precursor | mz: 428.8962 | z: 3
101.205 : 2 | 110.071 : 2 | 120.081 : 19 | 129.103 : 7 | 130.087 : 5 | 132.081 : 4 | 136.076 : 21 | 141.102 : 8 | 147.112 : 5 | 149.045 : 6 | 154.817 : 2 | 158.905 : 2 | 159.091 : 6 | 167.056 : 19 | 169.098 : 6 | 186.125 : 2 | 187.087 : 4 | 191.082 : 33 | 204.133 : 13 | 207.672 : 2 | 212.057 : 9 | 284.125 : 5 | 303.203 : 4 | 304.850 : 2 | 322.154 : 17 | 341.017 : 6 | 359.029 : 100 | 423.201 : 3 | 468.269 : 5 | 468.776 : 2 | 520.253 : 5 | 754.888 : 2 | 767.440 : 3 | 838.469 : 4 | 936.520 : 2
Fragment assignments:
| m/z | ion |
|---|---|
| 110.071 | imm(H) |
| 129.103 | y1-H2O |
| 130.087 | y1-NH3 |
| 136.076 | imm(Y) |
| 147.112 | y1 |
| 159.091 | imm(W) |
| 186.125 | y2-H2O |
| 204.133 | y2 |
| 284.125 | int. PAD |
| 303.203 | y3 |
| 322.154 | a2 |
| 423.201 | int. ADVH |
| 468.269 | y9++ |
| 520.253 | int. PADVH |
| 767.440 | y7 |
| 838.469 | y8 |
Top hit: YWPADVHLVGK
Estimated confidence: very strong
Not ruled out: nothing close
PTMs: none | Chemical formula: C62H89N15O15 | Precursor mass error: +0.4 ppm | Intensity explained: 32% | Backbone bonds with an ion: 6 of 10 | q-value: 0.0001 | Observed mass: 1283.667 Da

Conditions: Sample species: Bacillus subtilis subsp. subtilis str. 168. Recorded for this sample: strain: 168. Digested with trypsin. Mass spectrometer: Q Exactive.